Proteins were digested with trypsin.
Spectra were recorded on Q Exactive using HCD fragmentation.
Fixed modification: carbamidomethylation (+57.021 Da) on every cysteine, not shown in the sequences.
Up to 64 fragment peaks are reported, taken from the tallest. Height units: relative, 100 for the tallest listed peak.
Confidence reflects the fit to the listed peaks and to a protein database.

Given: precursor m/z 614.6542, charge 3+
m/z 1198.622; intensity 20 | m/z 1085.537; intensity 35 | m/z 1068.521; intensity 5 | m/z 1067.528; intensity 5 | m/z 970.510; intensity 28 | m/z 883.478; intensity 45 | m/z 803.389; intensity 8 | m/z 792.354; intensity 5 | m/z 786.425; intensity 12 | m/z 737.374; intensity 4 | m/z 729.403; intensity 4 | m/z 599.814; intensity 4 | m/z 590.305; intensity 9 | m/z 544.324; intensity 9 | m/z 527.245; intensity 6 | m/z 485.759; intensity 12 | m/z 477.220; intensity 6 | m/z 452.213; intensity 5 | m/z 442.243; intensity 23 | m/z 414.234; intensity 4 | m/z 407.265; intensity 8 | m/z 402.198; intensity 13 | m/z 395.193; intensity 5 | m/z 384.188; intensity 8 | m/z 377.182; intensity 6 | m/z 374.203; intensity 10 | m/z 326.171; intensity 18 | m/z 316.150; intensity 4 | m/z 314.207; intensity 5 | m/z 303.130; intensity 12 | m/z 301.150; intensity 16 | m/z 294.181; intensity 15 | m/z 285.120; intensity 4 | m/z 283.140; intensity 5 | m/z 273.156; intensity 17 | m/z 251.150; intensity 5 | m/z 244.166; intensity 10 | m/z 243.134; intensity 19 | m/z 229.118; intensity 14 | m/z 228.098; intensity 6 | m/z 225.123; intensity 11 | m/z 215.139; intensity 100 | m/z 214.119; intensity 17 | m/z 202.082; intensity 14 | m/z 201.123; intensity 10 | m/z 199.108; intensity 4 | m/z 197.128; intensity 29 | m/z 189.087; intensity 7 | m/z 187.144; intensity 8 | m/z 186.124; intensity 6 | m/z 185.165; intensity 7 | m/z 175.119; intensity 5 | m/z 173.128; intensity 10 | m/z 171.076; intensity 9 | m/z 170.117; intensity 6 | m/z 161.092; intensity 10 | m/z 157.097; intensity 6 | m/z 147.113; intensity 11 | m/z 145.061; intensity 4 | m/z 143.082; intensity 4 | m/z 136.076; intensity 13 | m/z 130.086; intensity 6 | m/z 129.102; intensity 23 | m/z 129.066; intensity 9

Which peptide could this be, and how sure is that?
EITSGGVIDSPGNAHLFK
Est. probability: 0.99
Other contenders: none found

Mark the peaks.
129.10 (y1-H2O); 130.09 (y1-NH3); 145.06 (internal SG); 147.11 (y1); 157.10 (internal GV); 161.09 (internal TS-CO); 171.08 (internal TS-H2O); 189.09 (internal TS); 201.12 (internal ID-CO); 202.08 (internal SGG); 214.12 (internal GGV); 215.14 (a2); 225.12 (b2-H2O); 229.12 (internal ID); 243.13 (b2); 251.15 (internal HL); 294.18 (y2); 301.15 (internal SGGV); 303.13 (internal TSGG); 316.15 (internal IDS); 326.17 (b3-H2O); 407.27 (y3); 442.24 (y8++); 477.22 (internal PGNAH); 485.76 (y9++); 527.25 (b6-H2O); 544.32 (y4); 590.31 (internal PGNAHL); 599.81 (y11++); 729.40 (y6); 786.43 (y7); 883.48 (y8); 970.51 (y9); 1067.53 (y10-H2O); 1085.54 (y10); 1198.62 (y11)